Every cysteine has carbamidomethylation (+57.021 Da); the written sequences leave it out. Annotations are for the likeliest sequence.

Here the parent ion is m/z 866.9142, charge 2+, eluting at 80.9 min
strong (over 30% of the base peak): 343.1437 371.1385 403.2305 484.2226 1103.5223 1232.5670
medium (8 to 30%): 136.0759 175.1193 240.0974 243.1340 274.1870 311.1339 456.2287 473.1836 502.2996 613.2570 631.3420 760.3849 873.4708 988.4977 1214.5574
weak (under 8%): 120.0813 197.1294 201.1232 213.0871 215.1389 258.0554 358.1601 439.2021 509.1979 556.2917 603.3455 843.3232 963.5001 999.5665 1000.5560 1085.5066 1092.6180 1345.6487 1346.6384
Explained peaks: y1 (175.1193); y2 (274.1870); y3 (403.2305); y4 (502.2996); y5 (631.3420); y6 (760.3849); y7 (873.4708); y8 (988.4977); y9 (1103.5223); y10 (1232.5670); y11 (1345.6487); y9-H2O (1085.5066); y10-H2O (1214.5574); b2-NH3 (258.0554); b3-NH3 (371.1385); b4-NH3 (484.2226); b7-NH3 (843.3232); int(LE-CO) (215.1389); int(LE) (243.1340); int(LED) (358.1601)
Possible identities: {"CNLLEDDLEEVEVR": "90%"}
Modified residues: only the fixed ones
Chemical formula: C71H117N19O29S
Mass error: +8.8 ppm
Matched intensity: 71%
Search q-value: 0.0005
Residues the ladder does not order: C1-L3

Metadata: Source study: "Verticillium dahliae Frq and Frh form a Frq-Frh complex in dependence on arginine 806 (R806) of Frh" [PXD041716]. Source species: Verticillium dahliae JR2. Conditions of this sample: strain: JR2; material: mycelium; medium: simulated xylem medium (liquid); time: 2 days. The sample was digested using trypsin. Spectra were acquired by HCD fragmentation; the instrument was Q Exactive HF.